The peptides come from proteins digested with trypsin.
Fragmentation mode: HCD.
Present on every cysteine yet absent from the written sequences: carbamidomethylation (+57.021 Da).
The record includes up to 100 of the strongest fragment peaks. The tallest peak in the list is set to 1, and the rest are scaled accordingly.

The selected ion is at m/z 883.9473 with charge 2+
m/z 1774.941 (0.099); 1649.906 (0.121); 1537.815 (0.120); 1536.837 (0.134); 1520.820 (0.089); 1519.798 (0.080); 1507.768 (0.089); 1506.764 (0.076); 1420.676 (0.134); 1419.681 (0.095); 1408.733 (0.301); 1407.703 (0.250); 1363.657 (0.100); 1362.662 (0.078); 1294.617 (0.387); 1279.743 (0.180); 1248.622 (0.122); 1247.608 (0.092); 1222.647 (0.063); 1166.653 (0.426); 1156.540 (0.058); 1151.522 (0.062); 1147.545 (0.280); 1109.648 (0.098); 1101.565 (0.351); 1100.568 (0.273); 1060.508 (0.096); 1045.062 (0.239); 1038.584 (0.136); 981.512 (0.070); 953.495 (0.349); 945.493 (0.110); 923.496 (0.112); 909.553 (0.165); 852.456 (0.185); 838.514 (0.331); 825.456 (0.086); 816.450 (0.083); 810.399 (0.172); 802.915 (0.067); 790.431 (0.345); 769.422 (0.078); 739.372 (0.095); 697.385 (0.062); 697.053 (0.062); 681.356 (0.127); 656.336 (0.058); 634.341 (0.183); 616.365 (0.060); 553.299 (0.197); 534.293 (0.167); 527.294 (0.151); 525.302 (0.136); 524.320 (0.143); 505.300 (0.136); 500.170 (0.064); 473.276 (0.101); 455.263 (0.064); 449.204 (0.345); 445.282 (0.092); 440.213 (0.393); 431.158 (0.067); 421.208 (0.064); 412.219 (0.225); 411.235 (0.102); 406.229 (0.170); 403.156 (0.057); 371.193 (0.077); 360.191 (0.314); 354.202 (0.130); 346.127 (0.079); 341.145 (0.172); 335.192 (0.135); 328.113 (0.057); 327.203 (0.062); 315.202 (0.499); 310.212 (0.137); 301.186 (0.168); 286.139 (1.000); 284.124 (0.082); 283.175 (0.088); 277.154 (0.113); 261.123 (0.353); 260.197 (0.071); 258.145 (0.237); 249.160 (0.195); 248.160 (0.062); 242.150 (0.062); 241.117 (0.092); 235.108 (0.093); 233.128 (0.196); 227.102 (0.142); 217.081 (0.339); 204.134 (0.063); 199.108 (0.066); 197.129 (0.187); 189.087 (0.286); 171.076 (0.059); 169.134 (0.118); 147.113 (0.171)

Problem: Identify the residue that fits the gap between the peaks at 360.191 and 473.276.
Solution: Observed 113.085, residue mass 113.084, matched to leucine or isoleucine (L/I).

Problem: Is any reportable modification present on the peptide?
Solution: No.

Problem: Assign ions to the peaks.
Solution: [(147.113, "y1"), (260.197, "y2"), (616.365, "y5"), (816.450, "y7"), (945.493, "y8"), (1060.508, "y9"), (1147.545, "y10"), (1294.617, "y11"), (1407.703, "y12"), (1506.764, "y13"), (261.123, "b2"), (360.191, "b3"), (473.276, "b4"), (1151.522, "b10"), (455.263, "b4-H2O"), (233.128, "a2"), (445.282, "a4"), (1507.768, "y13 13C")]

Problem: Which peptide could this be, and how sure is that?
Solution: YPVIFSDEAENEILK
Estimated probability: 0.99

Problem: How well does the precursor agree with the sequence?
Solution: We calculate m/z 883.9460, so the error is +1.5 ppm.

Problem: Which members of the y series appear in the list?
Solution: y1, y2, y5, y7, y8, y9, y10, y11, y12 and y13.

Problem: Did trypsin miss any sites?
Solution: Count: 0.

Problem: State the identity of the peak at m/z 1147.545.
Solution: You are looking at y10 at m/z 1147.545, which corresponds to the last 10 residues (SDEAENEILK), charge 1+.